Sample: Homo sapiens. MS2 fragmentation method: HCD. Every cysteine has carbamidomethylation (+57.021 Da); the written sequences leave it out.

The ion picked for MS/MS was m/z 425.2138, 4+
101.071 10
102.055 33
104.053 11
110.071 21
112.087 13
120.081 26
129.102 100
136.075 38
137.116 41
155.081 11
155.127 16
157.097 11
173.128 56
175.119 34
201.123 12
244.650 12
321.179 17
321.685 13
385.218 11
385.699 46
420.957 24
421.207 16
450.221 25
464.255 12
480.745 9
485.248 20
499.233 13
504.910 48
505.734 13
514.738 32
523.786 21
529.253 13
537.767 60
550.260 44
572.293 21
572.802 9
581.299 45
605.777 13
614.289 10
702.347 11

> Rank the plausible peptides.
GKREQAEEERYFR
Certainty: firm, 99%

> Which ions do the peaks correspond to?
immonium Q 101.07
immonium E 102.06
immonium R-NH3 112.09
immonium F 120.08
immonium Y 136.08
y1 175.12
y4²⁺ 321.18
y5²⁺ 385.70
precursor-NH3⁴⁺ 420.96
precursor-NH3⁴⁺ 13C 421.21
y6²⁺ 450.22
y3 485.25
y11³⁺ 504.91
y7-H2O²⁺ 505.73
y7²⁺ 514.74
b9²⁺ 529.25
y8²⁺ 550.26
y9-NH3²⁺ 605.78
y9²⁺ 614.29

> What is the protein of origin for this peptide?
ATPase inhibitor, mitochondrial (ATP5IF1, Q9UII2), residues 48 to 60.